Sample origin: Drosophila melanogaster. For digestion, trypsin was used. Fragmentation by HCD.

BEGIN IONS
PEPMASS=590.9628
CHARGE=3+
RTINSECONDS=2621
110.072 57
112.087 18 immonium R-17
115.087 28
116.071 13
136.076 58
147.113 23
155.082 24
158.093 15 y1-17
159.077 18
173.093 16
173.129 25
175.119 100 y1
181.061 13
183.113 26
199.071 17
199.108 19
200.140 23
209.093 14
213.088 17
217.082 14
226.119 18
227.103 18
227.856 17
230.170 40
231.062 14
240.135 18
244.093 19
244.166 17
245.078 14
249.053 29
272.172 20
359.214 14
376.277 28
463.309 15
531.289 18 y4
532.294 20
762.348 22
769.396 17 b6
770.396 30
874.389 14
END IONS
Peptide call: LRQQENLQDDQVER
Estimated confidence: weak, 60%
Alternative assignments: another sequence or form [weak, 40%]